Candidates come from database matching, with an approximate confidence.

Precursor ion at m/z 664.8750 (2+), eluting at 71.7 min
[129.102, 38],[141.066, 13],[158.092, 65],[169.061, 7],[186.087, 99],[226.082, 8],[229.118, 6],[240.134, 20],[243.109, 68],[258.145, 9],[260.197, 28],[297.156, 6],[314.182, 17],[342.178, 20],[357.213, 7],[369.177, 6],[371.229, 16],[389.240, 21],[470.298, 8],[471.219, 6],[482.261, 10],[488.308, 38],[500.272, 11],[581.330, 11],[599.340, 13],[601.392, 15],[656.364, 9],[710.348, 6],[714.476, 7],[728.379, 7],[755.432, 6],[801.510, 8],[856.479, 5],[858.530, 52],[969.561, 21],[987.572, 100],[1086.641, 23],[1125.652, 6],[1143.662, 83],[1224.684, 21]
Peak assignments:
* 260.197 = y2 +KI
* 389.240 = y3 +E
* 488.308 = y4 +V
* 601.392 = y5 +I
* 714.476 = y6 +L
* 801.510 = y7 +S
* 858.530 = y8 +G
* 987.572 = y9 +E
* 1086.641 = y10 +V
* 1143.662 = y11 +G
* 186.087 = b2 +NA
* 243.109 = b3 +G
* 342.178 = b4 +V
* 471.219 = b5 +E
* 371.229 = y3-18
* 470.298 = y4-18
* 969.561 = y9-18
* 1125.652 = y11-18
* 599.340 = y12-17^2+
* 169.061 = b2-17
* 226.082 = b3-17
* 710.348 = b8-18
* 158.092 = a2
* 314.182 = a4
* 656.364 = parent-17^2+
* 229.118 = internal-VE
* 240.134 = internal-EK-18
* 258.145 = internal-EK
* 357.213 = internal-VEK
Ranking:
#1 NAGVEGSLIVEKI 99%
Monoisotopic mass: 1327.7347 Da; Mass error: +0.5 ppm; Intensity explained: 86%; Measured neutral mass: 1327.735 Da

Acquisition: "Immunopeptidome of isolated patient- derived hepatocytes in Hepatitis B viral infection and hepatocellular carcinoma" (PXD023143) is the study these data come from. Material from Homo sapiens was analysed. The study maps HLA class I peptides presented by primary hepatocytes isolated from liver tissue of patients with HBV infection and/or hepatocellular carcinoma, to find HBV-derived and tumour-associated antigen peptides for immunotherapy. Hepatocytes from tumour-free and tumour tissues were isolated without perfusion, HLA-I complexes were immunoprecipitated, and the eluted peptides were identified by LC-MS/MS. Recorded for this sample: extract: HLA-I bound peptides (immunoprecipitation). The experiment did not involve protease digestion of the sample. MS/MS on Orbitrap Fusion Lumos, fragmentation by HCD.